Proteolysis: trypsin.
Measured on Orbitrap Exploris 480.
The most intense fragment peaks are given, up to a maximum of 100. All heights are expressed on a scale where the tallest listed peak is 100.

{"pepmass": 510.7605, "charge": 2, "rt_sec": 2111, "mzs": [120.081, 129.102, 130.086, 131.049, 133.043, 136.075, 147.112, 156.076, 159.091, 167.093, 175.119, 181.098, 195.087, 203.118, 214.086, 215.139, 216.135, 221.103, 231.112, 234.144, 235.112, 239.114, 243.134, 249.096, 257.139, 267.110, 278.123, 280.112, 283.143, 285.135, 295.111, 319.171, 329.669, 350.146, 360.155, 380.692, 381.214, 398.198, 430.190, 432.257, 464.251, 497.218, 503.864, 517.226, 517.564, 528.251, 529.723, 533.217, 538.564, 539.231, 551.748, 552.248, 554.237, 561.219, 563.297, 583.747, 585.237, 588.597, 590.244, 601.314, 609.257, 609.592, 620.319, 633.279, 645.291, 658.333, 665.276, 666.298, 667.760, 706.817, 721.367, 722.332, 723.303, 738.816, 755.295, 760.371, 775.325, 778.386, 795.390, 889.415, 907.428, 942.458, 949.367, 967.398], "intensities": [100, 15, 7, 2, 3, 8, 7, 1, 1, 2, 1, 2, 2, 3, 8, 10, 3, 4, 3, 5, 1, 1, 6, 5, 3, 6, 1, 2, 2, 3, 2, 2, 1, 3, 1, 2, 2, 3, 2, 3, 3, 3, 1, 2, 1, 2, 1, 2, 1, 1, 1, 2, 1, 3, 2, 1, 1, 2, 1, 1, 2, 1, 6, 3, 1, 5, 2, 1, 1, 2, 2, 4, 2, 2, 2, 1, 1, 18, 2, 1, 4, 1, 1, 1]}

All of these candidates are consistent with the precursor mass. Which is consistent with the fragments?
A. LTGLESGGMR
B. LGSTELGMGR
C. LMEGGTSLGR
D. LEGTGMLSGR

Answer: D

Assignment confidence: almost certain
Peak identities: 175.119 -> y1 | 215.139 -> a2 | 243.134 -> b2 | 319.171 -> y3 | 380.692 -> y8-H2O^2+ | 432.257 -> y4 | 563.297 -> y5 | 620.319 -> y6 | 721.367 -> y7 | 760.371 -> y8-H2O | 778.386 -> y8 | 889.415 -> y9-H2O | 907.428 -> y9